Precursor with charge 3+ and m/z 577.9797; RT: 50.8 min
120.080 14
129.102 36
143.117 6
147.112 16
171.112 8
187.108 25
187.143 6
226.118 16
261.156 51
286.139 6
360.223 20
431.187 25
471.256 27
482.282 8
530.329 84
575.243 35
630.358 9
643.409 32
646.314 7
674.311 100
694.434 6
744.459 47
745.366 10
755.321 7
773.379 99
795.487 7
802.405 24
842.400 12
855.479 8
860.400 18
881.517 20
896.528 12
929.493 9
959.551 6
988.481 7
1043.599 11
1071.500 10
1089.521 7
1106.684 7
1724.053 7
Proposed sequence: TSDRDVVSQTIGLVNK
Confidence: 99%
Modified residues: none; Chemical formula: C72H126N22O27; Monoisotopic mass: 1730.9163 Da; Precursor mass error: +0.6 ppm; Share of listed intensity explained: 73%; Bonds covered: 10 of 15; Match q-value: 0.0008
Marked peaks: 129.102: y1-H2O, 143.117: int(IG-CO), 147.112: y1, 171.112: int(IG), 187.108: int(VS), 261.156: y2, 360.223: y3, 530.329: y5, 575.243: b5, 643.409: y6, 646.314: a6, 674.311: b6, 744.459: y7, 773.379: b7, 842.400: b8-H2O, 855.479: y8-NH3, 860.400: b8, 959.551: y9, 988.481: b9, 1071.500: b10-H2O, 1089.521: b10

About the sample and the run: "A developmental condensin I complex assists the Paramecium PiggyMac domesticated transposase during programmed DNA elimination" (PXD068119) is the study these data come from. The sample analysed here came from Paramecium tetraurelia. The enzyme used for digestion was trypsin. Instrument used: timsTOF Pro 2.